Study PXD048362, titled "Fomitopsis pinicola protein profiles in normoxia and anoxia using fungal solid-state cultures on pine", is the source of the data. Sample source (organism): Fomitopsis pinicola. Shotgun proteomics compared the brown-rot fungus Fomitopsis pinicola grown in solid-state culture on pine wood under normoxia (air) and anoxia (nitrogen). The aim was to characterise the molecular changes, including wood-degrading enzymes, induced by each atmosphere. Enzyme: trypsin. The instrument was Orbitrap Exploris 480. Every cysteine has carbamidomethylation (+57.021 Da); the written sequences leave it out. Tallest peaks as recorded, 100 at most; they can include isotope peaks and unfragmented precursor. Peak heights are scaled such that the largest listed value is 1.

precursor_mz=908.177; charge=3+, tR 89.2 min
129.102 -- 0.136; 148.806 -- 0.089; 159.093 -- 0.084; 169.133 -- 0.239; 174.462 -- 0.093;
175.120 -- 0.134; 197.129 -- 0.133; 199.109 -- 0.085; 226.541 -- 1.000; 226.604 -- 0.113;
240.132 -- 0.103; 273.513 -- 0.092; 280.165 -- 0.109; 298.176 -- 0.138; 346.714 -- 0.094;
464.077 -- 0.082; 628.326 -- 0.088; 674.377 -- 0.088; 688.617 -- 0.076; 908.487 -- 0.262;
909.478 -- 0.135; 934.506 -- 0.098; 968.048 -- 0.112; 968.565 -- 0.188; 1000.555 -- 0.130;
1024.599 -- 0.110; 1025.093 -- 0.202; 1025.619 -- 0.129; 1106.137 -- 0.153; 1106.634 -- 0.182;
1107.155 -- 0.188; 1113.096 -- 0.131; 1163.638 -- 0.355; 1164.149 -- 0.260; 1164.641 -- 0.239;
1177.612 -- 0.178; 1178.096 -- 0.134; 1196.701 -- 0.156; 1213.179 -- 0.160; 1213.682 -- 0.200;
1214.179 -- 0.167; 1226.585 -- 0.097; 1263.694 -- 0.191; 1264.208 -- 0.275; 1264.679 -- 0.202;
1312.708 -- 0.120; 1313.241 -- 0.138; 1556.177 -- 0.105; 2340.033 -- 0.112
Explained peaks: {"1163.638": "y22^2+", "1164.149": "y22^2+ isotope", "169.133": "a2", "1164.641": "y22^2+ 2nd isotope", "1025.093": "b20^2+", "1213.682": "y23^2+ isotope", "1263.694": "y24^2+", "1106.634": "y21^2+ isotope", "1214.179": "y23^2+ 2nd isotope", "1213.179": "y23^2+", "1196.701": "y12", "1106.137": "y21^2+", "298.176": "b3", "175.120": "y1", "197.129": "b2", "968.048": "y19^2+", "1024.599": "y20^2+", "280.165": "b3-H2O", "674.377": "y6"}
Plausible peptides:
- VPTVDYLSTRPSPLPVGVVASLAVER (0.90)
Calculated monoisotopic mass: 2721.5065 Da
Matched intensity: 41%
Cleavages seen: 9 of 25
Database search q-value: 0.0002
From protein: Fatty acid synthase subunit alpha (FOMPIDRAFT_96274, S8EEG1)